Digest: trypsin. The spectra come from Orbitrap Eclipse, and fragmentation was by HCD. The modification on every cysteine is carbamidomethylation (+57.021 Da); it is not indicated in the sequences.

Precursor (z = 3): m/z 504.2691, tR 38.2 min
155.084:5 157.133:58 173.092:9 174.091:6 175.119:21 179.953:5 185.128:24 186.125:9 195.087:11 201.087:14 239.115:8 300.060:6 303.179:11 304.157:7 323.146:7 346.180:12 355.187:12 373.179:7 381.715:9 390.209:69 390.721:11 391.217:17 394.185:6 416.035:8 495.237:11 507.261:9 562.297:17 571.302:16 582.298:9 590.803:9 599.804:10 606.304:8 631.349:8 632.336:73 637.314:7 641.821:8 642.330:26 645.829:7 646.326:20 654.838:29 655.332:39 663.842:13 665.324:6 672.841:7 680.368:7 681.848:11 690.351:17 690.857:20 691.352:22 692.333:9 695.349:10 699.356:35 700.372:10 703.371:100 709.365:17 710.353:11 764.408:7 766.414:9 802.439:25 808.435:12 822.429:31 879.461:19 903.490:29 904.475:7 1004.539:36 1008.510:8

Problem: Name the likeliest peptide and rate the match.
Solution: LAQGHTTVAELSQR (firm)

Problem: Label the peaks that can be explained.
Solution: 703.371 = y6, 632.336 = y5, 390.209 = y3, 157.133 = a2, 655.332 = y12-NH3++, 1004.539 = y9, 699.356 = y13++, 654.838 = y12-H2O++, 903.490 = y8, 802.439 = y7, 185.128 = b2, 691.352 = b7-H2O, 175.119 = y1, 690.857 = y13-NH3++, 879.461 = b9, 709.365 = b7, 690.351 = y13-H2O++, 562.297 = y10-H2O++, 571.302 = y10++, 201.087 = int AE, 663.842 = y12++, 355.187 = b7++, 346.180 = b7-H2O++, 808.435 = b8, 303.179 = y2, 195.087 = int GH, 599.804 = y11++, 692.333 = b7-NH3, 173.092 = int AE-CO, 590.803 = y11-H2O++, 507.261 = b5, 1008.510 = b10, 239.115 = int HT, 373.179 = y3-NH3, 323.146 = int QGH, 394.185 = int AQGH

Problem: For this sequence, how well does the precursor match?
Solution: Theoretical m/z = 504.2706, thus error = -3.0 ppm.

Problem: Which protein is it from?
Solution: Plectin (LOC113834516, A0A8C2MMF7), residues 2817 to 2830; the same sequence is also encoded elsewhere (other genes: 1).

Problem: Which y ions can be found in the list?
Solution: y1, y2, y3, y5, y6, y7, y8, y9, y10, y11, y12 and y13.